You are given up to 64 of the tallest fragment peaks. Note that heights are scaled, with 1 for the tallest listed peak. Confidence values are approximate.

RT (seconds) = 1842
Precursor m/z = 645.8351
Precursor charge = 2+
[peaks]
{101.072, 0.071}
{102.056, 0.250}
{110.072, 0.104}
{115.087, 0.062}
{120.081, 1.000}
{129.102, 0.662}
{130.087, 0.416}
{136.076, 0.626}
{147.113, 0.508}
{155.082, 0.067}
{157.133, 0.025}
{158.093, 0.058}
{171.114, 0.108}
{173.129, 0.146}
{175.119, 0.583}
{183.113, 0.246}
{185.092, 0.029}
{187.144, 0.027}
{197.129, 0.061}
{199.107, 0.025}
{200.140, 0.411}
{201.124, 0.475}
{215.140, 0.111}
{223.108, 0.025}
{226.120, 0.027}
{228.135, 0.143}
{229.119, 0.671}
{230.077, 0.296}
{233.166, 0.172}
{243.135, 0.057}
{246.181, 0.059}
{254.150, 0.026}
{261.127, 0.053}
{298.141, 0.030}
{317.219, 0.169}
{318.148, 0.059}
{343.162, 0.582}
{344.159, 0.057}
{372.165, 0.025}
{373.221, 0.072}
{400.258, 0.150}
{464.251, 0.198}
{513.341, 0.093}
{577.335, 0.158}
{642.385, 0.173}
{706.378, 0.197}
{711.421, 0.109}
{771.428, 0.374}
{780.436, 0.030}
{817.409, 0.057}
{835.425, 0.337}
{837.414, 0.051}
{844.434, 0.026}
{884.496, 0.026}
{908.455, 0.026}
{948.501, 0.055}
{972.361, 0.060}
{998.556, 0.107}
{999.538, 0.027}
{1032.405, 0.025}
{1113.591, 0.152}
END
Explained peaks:
- y1, 147.113
- y2, 246.181
- y3, 317.219
- y4, 464.251
- y5, 577.335
- y6, 706.378
- y7, 835.425
- y8, 948.501
- b2, 229.119
- b3, 343.162
- y1-H2O, 129.102
- y1-NH3, 130.087
- y4-CH4SO, 400.258
- y5-CH4SO, 513.341
- y6-CH4SO, 642.385
- y7-CH4SO, 771.428
- y7-H2O, 817.409
- y9-CH4SO, 998.556
- a2, 201.124
- internal-M[Oxidation]AV, 318.148
- imm E, 102.056
Suggested sequence: IDNLEEIM[Oxidation]AVK (0.99)
Elemental formula: C55H95N13O20S
Bonds covered: 9 of 10
Protein's organism: Leishmania mexicana
Observed mass: 1289.656 Da
Residues the ladder does not order: I1-D2

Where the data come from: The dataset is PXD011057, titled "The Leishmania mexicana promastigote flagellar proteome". The biological material was derived from Leishmania mexicana MHOM/GT/2001/U1103. Conditions of this sample: run type: fraction series; time: promastigote stage; material: deflagellated cell bodies; extract: detergent-soluble (1% octylglucoside supernatant); fraction: gel slice 3. For digestion, trypsin was used. For these measurements the instrument was Q Exactive.